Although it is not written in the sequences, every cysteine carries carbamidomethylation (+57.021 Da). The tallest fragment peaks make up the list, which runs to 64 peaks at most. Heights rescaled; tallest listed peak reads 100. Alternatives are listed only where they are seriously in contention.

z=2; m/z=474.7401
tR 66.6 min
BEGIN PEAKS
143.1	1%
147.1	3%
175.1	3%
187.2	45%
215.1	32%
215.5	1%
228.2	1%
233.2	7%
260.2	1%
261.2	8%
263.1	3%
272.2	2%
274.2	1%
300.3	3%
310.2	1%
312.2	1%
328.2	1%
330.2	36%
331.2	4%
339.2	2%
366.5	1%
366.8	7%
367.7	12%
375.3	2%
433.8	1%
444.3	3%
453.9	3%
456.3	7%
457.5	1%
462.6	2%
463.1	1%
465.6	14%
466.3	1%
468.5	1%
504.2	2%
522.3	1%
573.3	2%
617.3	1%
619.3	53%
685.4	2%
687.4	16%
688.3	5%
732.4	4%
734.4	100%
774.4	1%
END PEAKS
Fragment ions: 175.1 y1+ | 187.2 a2+ | 215.1 b2+ | 330.2 b3+ | 367.7 y6++ | 375.3 y3+ | 465.6 precursor-H2O++ | 619.3 y5+ | 734.4 y6+ | 774.4 b7+
Call: TLDPFAER
Assignment confidence: 99%
Next best: none
Precursor error: -5.9 ppm
Bonds covered: 4 of 7
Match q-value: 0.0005
Protein: PCI domain-containing protein (AB1Y20_001067, A0AB34K766)
Protein positions: 162-169
Taxon: Prymnesium parvum
Precursor neutral mass: 947.466 Da
Stretches of unproven order: T1-L2, P4-F5, A6-E7

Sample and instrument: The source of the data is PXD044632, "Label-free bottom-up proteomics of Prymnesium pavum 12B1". The origin of the sample is Prymnesium parvum. Experimental condition: strain: 12B1; material: lyophilized cell pellet; extract: tryptic peptides (urea/SDS lysate). Digestion protease: trypsin. Instrument: Orbitrap Fusion; fragmentation: CID. Low-resolution MS/MS; allow 0.5 m/z on fragment masses.